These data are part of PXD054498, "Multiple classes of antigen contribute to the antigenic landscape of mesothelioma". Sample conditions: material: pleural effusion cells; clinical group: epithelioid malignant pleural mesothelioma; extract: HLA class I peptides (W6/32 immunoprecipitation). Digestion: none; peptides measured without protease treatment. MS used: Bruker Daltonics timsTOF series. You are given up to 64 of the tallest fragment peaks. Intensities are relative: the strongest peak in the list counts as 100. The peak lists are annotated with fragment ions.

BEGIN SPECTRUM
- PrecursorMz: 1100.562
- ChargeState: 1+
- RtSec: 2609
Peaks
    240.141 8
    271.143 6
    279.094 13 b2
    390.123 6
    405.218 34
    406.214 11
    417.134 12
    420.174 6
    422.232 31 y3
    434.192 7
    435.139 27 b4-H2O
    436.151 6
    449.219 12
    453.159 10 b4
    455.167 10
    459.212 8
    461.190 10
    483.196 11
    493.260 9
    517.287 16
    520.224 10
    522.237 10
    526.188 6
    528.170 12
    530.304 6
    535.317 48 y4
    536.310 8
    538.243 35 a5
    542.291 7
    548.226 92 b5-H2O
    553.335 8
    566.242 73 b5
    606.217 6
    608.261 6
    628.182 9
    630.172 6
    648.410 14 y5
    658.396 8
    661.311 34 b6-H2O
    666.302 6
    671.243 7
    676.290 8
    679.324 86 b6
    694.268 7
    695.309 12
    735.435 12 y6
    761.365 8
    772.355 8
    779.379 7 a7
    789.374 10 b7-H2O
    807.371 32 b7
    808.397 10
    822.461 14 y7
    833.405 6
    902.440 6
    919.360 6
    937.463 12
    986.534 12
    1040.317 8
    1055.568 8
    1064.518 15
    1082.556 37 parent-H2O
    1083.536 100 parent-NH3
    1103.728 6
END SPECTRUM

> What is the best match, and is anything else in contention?
DYSSILQKF, near certain

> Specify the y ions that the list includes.
y3, y4, y5, y6 and y7.